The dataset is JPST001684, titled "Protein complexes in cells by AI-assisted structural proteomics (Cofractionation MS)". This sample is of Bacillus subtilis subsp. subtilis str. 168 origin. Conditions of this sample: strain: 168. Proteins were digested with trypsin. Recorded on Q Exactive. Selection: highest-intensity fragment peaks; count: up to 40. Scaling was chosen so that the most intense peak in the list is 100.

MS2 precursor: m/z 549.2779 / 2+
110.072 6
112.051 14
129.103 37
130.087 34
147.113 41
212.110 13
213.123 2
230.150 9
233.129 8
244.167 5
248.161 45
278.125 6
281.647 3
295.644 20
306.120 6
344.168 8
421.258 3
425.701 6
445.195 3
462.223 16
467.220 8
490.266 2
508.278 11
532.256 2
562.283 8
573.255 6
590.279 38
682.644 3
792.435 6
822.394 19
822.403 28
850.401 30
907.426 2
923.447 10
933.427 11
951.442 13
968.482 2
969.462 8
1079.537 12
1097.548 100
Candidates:
- (-17.03)-QGHRQPYTK, probability 0.99
Mods: cyclisation to pyroglutamate on the N-terminus | Monoisotopic mass: 1096.5414 Da | Share of listed intensity explained: 84% | Cleavages seen: 6 of 8 | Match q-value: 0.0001 | Observed mass: 1096.541 Da | Order taken from the database: Q1-H3
What each peak is:
ion	m/z
prec	1097.548
y2	248.161
y1	147.113
b5	590.279
y1-18	129.103
y1-17	130.087
b7	850.401
a7	822.403
b5^2	295.644
b4	462.223
b8	951.442
y4	508.278
b8-18	933.427
a8	923.447
y2-18	230.150
b8-18^2	467.220
a5	562.283
b6^2	344.168
b5-17	573.255
b7^2	425.701
b3	306.120
y6	792.435
a3	278.125
imm(H)	110.072
b4-17	445.195
y4-18	490.266